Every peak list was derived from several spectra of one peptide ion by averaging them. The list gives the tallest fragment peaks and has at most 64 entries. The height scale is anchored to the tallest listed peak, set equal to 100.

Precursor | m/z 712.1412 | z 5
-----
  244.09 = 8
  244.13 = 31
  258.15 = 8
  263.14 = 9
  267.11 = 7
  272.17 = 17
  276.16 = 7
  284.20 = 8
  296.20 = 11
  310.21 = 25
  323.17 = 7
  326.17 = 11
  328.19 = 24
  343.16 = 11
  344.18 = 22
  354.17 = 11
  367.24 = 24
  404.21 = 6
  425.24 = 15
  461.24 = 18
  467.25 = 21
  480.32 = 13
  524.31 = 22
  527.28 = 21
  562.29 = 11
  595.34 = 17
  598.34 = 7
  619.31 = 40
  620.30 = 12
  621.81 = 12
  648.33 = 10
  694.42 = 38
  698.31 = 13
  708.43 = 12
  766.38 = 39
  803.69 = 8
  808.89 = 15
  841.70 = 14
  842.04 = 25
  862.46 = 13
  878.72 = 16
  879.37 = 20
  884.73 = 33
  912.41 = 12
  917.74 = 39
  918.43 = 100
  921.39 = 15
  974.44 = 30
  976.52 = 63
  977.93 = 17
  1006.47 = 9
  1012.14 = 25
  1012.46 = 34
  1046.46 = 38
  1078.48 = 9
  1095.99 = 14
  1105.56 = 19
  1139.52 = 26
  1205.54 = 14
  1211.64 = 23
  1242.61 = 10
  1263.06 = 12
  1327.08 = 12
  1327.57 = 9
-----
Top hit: E(-18.01)VPVLGIVENMSVHIC(+57.02)SNC(+57.02)GHHEPIFGTGGAEK
Conf.: strong
Molecular formula: C153H238N44O48S3
Calculated mass: 3555.6697 Da
Matched intensity: 28%
Bonds covered: 10 of 32
Species: Escherichia coli
Fragment matches: 276.16: y2, 404.21: y4, 461.24: y5, 562.29: y6, 619.31: y7, 766.38: y8, 976.52: y10, 1105.56: y11, 1242.61: y12, 621.81: y12²⁺, 1263.06: y23²⁺, 258.15: y2-H2O, 284.20: int LGI, 296.20: int VPV, 310.21: int PVL, 343.16: int VEN, 367.24: int PVLG, 480.32: int PVLGI, 620.30: y7 iso1

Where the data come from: Sample from Escherichia coli. Fragmentation | HCD.